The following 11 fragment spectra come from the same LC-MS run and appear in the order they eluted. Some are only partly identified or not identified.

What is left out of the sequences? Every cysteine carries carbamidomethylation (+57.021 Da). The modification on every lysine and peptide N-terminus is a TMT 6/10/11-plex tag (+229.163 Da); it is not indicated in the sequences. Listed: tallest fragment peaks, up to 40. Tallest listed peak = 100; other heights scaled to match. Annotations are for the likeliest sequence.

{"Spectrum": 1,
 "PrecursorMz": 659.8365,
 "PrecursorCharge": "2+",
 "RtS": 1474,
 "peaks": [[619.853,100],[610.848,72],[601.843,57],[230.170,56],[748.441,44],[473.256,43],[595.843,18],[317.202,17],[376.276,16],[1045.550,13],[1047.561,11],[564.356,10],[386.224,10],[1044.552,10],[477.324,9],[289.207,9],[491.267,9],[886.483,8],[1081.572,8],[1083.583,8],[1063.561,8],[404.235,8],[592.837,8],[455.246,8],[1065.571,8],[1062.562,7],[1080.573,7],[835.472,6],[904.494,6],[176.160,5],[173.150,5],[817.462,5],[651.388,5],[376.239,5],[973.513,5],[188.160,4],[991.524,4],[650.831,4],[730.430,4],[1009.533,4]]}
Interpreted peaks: y1 +K (376.276), y2 +T (477.324), y3 +S (564.356), y4 +S (651.388), y5 +P (748.441), b1 +S (317.202), b2 +S (404.235), y5-H2O (730.430), y6-H3PO4 (817.462), y7-H3PO4 (904.494), b2-H2O (386.224), b3-H3PO4 (473.256), a1 (289.207), a2 (376.239), precursor-H3PO4++ (610.848), precursor-H2O++ (650.831), tag ion (230.170)
Proposed sequence: SSS[Phospho]PSSTK
How sure: fairly high, 90%
Competing matches: SS[Phospho]SPSSTK, very low, 5%
Modifications: phosphorylation on S3 | Taxon: Plasmodium falciparum | Precursor neutral mass: 1317.658 Da | Order not fixed by the main ion series: none

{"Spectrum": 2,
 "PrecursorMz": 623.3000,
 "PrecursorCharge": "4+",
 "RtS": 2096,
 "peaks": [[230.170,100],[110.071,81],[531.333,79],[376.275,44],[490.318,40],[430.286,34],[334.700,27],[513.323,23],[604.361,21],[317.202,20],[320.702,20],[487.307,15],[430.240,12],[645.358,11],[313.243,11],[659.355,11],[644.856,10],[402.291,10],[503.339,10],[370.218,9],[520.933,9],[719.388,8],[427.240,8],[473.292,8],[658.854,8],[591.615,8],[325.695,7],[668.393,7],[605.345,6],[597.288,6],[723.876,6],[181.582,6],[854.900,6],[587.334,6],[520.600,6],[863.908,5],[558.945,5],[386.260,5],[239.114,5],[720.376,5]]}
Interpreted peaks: y1 +K (376.275), y2 +N (490.318), y3 +N (604.361), y4 +D (719.388), b1 +S (317.202), b2 +L (430.286), b3 +T (531.333), b4 +H (668.393), b4++ (334.700), b5++ +A (370.218), b6++ +N (427.240), y2-NH3 (473.292), y3-NH3 (587.334), b3-H2O (513.323), b4-H2O++ (325.695), b10-H3PO4++ (658.854), a2 (402.291), a3 (503.339), int(TH) (239.114), H immonium (110.071), tag ion (230.170), b10-H3PO4++ iso1 (659.355)
Proposed sequence: SLTHANS[Phospho]RTHENNDNNK
How sure: low, 55%
Competing matches: SLTHANSRT[Phospho]HENNDNNK, low, 45%
Taxon: Plasmodium falciparum | Precursor neutral mass: 2489.171 Da

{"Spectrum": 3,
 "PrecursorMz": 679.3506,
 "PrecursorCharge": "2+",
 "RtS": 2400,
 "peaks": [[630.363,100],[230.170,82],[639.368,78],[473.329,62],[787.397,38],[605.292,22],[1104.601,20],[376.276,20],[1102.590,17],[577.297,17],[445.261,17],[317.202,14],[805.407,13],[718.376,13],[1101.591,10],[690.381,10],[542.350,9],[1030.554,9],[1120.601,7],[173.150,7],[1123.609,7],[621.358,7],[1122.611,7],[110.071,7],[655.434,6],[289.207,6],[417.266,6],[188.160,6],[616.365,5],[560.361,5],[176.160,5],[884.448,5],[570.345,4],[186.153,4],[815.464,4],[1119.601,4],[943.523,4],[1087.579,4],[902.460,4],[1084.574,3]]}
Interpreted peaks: y1 +K (376.276), y2 +P (473.329), b1 +S (317.202), b2 +Q (445.261), b3 +C (605.292), b4 +L (718.376), y3-H3PO4 (542.350), y4-H3PO4 (655.434), y5-H3PO4 (815.464), y6-H3PO4 (943.523), b5-H3PO4 (787.397), b6-H3PO4 (884.448), a1 (289.207), a2 (417.266), a3 (577.297), a4 (690.381), precursor-H3PO4++ (630.363), tag ion (230.170)
Proposed sequence: SQCLS[Phospho]PK
How sure: high, 99%
Modifications: phosphorylation on S5 | Taxon: Plasmodium falciparum | Precursor neutral mass: 1356.687 Da | Order not fixed by the main ion series: none

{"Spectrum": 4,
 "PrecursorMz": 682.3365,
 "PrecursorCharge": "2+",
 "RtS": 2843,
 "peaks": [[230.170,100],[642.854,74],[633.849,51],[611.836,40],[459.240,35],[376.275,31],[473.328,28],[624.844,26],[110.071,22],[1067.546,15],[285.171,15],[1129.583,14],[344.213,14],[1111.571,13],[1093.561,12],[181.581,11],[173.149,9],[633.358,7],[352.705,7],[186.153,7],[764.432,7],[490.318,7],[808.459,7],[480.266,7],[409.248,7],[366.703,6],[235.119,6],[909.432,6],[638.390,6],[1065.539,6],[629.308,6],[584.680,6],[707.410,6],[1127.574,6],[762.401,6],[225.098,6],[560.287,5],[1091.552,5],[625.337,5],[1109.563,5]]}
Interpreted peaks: y1 +K (376.275), y2 +N (490.318), b1 +N (344.213), b2 +D (459.240), b3 +T (560.287), b4-H3PO4 (629.308), tag ion (230.170)
Proposed sequence: NDTS[Phospho]FNK
How sure: high, 98%
Modifications: phosphorylation on S4 | Taxon: Plasmodium falciparum | Precursor neutral mass: 1362.658 Da | Order not fixed by the main ion series: S4-F5

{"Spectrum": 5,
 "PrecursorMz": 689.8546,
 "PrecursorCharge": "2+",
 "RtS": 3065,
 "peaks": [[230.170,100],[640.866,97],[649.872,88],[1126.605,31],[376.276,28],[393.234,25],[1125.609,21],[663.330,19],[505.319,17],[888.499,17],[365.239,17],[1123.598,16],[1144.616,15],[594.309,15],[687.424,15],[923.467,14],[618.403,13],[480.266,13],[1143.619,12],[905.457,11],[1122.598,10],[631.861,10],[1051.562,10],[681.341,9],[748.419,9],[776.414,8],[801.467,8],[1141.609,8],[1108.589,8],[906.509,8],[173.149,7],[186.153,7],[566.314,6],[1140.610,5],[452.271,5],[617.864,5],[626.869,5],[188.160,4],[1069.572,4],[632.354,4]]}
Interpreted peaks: y1 +K (376.276), y2 +E (505.319), y3 +I (618.403), b1 +Y (393.234), b2 +S (480.266), b3 +N (594.309), y4-H3PO4 (687.424), y5-H3PO4 (801.467), y6-H3PO4 (888.499), b4-H3PO4 (663.330), b5-H3PO4 (776.414), b6-H3PO4 (905.457), a1 (365.239), a2 (452.271), a3 (566.314), precursor-H3PO4++ (640.866), precursor-NH3++ (681.341), tag ion (230.170)
Proposed sequence: YSNS[Phospho]IEK
How sure: high, 99%
Modifications: phosphorylation on S4 | Taxon: Plasmodium falciparum | Precursor neutral mass: 1377.695 Da | Order not fixed by the main ion series: none

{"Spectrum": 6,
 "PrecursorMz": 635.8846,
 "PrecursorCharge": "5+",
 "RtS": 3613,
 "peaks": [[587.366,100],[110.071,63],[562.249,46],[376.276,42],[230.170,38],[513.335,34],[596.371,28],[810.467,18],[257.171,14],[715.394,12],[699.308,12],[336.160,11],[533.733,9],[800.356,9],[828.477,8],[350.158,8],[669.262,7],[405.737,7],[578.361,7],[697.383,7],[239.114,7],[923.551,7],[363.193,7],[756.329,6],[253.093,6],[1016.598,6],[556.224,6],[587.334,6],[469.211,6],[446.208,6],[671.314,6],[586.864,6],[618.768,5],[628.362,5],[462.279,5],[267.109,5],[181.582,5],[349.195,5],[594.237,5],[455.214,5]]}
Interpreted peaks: y1 +K (376.276), y2 +H (513.335), y2++ (257.171), y3 +D (628.362), b3 +CGD (562.249), b4 +H (699.308), b4++ (350.158), b5 +T (800.356), b6++ +H (469.211), b7++ +E (533.733), b12+++ (556.224), b13+++ +N (594.237), y4-H3PO4 (697.383), y4-H3PO4++ (349.195), y5-H3PO4 (810.467), y5-H3PO4++ (405.737), y5-NH3++ (446.208), y6-H3PO4 (923.551), y6-H3PO4++ (462.279), b9-H2O++ (618.768), a4 (671.314), int(HT) (239.114), int(DH) (253.093), int(HE) (267.109), H immonium (110.071), tag ion (230.170)
Proposed sequence: CGDHTHETSCHDNSSSLILS[Phospho]DHK
How sure: low, 60%
Competing matches: CGDHTHETS[Phospho]CHDNSSSLILSDHK, very low, 20%; CGDHTHET[Phospho]SCHDNSSSLILSDHK, very low, 10%
Taxon: Plasmodium falciparum | Precursor neutral mass: 3174.387 Da

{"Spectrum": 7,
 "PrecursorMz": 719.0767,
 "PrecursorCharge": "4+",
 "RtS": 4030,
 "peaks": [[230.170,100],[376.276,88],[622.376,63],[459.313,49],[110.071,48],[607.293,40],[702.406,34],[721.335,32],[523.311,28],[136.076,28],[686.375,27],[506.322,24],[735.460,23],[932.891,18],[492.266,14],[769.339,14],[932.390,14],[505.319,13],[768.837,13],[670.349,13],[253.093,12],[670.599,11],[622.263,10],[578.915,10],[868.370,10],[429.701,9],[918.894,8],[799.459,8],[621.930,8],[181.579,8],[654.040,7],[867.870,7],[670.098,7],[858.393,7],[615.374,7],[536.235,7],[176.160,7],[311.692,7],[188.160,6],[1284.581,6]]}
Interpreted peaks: y1 +K (376.276), y2 +M[Oxidation] (523.311), y3 +Y (686.375), y4 +I (799.459), b2 +FD (492.266), b3 +D (607.293), b4 +N (721.335), b5 +H (858.393), b5++ (429.701), b9 (1284.581), b11++ +HD (768.837), y2-CH4SO (459.313), y3-CH4SO (622.376), y4-CH4SO (735.460), b13-H3PO4++ (867.870), b14-H3PO4++ (932.390), int(HD) (253.093), H immonium (110.071), Y immonium (136.076), tag ion (230.170), b11++ iso1 (769.339), b13-H3PO4++ iso1 (868.370), b14-H3PO4++ iso1 (932.891)
Proposed sequence: FDDNHSTTHHDS[Phospho]EEIIYM[Oxidation]K
How sure: fairly high, 95%
Modifications: phosphorylation on S12 and oxidation on M18 | Taxon: Plasmodium falciparum | Precursor neutral mass: 2872.278 Da | Order not fixed by the main ion series: F1-D2, S6-H9, H10-D11, S12-I15

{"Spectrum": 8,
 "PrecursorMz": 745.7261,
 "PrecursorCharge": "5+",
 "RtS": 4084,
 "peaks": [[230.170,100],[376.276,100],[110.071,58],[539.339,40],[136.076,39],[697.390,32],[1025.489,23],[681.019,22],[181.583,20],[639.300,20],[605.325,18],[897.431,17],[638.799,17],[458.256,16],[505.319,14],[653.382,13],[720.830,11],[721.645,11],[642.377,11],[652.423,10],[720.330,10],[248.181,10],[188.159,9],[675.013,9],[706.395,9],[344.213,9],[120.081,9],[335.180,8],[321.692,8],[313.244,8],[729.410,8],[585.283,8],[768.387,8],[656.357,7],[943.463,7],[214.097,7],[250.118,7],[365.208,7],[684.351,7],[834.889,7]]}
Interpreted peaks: y1 +K (376.276), y2 +Y (539.339), y3 +N (653.382), b1 +N (344.213), b2 +N (458.256), b3 +F (605.325), b4 +Y (768.387), b5 +E (897.431), b6 +Q (1025.489), b8++ +HN (638.799), b9++ +Y (720.330), H immonium (110.071), F immonium (120.081), Y immonium (136.076), tag ion (230.170), b8++ iso1 (639.300), b9++ iso1 (720.830)
Proposed sequence: NNFYEQHNYIDENATHHT[Phospho]M[Oxidation]EEENYK
How sure: low, 45%
Competing matches: NNFYEQHNYIDENAT[Phospho]HHTM[Oxidation]EEENYK, low, 40%; NNFYEQHNY[Phospho]IDENATHHTM[Oxidation]EEENYK, very low, 5%
Taxon: Plasmodium falciparum | Precursor neutral mass: 3723.594 Da

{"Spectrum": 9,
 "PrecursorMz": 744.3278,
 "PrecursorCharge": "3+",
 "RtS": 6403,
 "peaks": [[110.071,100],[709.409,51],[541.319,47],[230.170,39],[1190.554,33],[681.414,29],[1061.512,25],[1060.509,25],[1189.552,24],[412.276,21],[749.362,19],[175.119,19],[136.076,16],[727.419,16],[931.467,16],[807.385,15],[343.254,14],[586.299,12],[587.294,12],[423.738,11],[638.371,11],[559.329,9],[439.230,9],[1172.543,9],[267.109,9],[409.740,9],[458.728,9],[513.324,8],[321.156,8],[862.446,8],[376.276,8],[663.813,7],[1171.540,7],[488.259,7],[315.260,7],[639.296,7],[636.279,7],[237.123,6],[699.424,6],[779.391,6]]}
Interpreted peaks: y1 +R (175.119), y3 +TY (439.230), y4 +F (586.299), y5 +Y (749.362), y6 +I (862.446), b1 +L (343.254), b3 +S[Phospho]E (639.296), b5 +PA (807.385), y2-NH3 (321.156), y7-H3PO4 (931.467), y8-H3PO4 (1060.509), y9-H3PO4 (1189.552), y10-H3PO4++ (663.813), b2-H3PO4 (412.276), b3-H3PO4 (541.319), b4-H3PO4 (638.371), b5-H3PO4 (709.409), b6-H3PO4++ (423.738), b7-H3PO4++ (488.259), b9-H3PO4++ (636.279), a1 (315.260), a5 (779.391), int(HE) (267.109), H immonium (110.071), Y immonium (136.076), tag ion (230.170), y8-H3PO4 iso1 (1061.512), y9-H3PO4 iso1 (1190.554)
Proposed sequence: LS[Phospho]EPAHEES[Phospho]IYFTYR
How sure: high, 99%
Modifications: phosphorylation on S2 and phosphorylation on S9 | Taxon: Plasmodium falciparum | Precursor neutral mass: 2229.962 Da | Order not fixed by the main ion series: S2-E3, P4-A5, H6-S9, T13-Y14

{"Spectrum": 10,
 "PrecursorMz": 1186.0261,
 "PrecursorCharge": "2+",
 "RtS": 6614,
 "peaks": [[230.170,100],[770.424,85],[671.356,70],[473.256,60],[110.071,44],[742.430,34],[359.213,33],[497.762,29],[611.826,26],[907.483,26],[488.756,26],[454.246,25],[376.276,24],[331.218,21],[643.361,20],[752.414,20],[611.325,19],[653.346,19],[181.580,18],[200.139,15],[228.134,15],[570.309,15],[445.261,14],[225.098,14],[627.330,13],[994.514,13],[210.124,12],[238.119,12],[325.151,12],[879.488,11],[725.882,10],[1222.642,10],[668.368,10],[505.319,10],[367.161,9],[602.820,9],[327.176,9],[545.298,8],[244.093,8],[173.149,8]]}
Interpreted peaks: b1 +E (359.213), b2 +N (473.256), b3 +P (570.309), b4 +T (671.356), b5 +V (770.424), b6 +H (907.483), b7 +S (994.514), b9++ +LN (611.325), y2-H2O (228.134), b4-H2O (653.346), b5-H2O (752.414), a1 (331.218), a2 (445.261), a4 (643.361), a5 (742.430), a6 (879.488), int(HS) (225.098), int(EN) (244.093), H immonium (110.071), tag ion (230.170), b9++ iso1 (611.826)
Proposed sequence: ENPTVHSLNIDS[Phospho]S[Phospho]VENLN
How sure: fairly high, 85%
Modifications: phosphorylation on S12 and phosphorylation on S13 | Taxon: Plasmodium falciparum | Precursor neutral mass: 2370.038 Da | Order not fixed by the main ion series: L8-N9, I10-N18

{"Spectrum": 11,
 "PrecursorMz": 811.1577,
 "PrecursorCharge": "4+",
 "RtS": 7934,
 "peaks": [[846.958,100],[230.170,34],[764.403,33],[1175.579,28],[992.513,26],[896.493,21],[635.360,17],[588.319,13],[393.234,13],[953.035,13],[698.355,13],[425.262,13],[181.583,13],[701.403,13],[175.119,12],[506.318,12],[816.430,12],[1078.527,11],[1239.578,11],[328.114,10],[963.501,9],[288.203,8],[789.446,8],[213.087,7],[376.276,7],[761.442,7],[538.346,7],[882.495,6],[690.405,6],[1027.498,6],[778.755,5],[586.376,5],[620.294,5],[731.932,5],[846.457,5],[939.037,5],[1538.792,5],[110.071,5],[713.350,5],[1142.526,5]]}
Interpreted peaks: y1 +R (175.119), y2 +I (288.203), y3 +H (425.262), y4 +I (538.346), b1 +Y (393.234), b2 +L (506.318), b3 +E (635.360), b4 +E (764.403), b6 +LD (992.513), b8++ +IK (731.932), b9++ +D (789.446), b10++ +D (846.958), b11++ +V (896.493), b12++ +L (953.035), y9-H3PO4 (1027.498), y10-H3PO4 (1142.526), y11-H3PO4 (1239.578), y11-H3PO4++ (620.294), int(PD) (213.087), int(PDD) (328.114), int(DIK) (586.376), int(KDD) (588.319), int(DIKD) (701.403), H immonium (110.071), tag ion (230.170)
Proposed sequence: YLEELDIKDDVLPDDS[Phospho]ASM[Oxidation]IHIR
How sure: low, 55%
Competing matches: YLEELDIKDDVLPDDSAS[Phospho]M[Oxidation]IHIR, low, 45%
Taxon: Plasmodium falciparum | Precursor neutral mass: 3240.602 Da

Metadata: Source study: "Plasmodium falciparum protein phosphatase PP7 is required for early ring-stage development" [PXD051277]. Source organism: Plasmodium falciparum 3D7. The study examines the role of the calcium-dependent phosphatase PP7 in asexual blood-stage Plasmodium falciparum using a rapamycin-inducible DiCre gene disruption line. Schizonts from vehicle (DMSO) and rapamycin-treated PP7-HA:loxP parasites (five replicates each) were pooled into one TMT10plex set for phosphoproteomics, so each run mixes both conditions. Recorded for this sample: strain: 3D7 DiCre PP7-HA:loxP; material: schizonts (saponin-lysed parasite pellet); medium: RPMI 1640 with Albumax II in human erythrocytes; extract: SMOAC phosphopeptide enrichment, basic reversed-phase fractionation; tmt channels: vehicle (DMSO) vs rapamycin-induced PP7 disruption, 5 each; fraction: fraction 4. Digestion of the proteins employed trypsin. Measured on Orbitrap Eclipse (HCD).